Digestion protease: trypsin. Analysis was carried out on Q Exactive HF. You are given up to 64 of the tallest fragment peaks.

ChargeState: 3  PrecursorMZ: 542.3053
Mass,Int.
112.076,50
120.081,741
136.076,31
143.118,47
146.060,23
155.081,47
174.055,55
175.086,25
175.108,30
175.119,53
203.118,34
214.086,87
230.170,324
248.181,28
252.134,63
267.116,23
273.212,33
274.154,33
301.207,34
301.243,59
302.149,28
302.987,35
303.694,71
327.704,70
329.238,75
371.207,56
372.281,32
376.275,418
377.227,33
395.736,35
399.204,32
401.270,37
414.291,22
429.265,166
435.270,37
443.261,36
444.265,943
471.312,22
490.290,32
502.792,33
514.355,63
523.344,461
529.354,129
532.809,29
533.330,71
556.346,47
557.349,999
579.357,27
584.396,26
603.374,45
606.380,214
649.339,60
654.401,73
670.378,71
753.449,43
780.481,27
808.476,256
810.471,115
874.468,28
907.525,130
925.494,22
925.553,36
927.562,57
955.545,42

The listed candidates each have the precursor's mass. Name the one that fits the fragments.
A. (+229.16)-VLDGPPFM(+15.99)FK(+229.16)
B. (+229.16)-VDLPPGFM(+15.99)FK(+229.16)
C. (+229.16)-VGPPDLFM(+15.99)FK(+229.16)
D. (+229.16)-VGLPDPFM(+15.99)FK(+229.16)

Choice B, (+229.16)-VDLPPGFM(+15.99)FK(+229.16). Matched b and y ions per candidate: 7 for A, 10 for B, 6 for C and 6 for D.

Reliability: almost certain, 99%
Matched peaks: b3 557.349, b2 444.265, imm F 120.081, y2 523.344, y1 376.275, whole tag 230.170, b6 808.476, y3-64 606.380, y6-64 907.525, a3 529.354, y5-64 810.471, b1 329.238, b4 654.401, y3 670.378, int. PPG 252.134, a1 301.243, int. PG 155.081, y4-64 753.449, b7 955.545, int. PPGF 399.204, int. PGF 302.149, y5 874.468, a6 780.481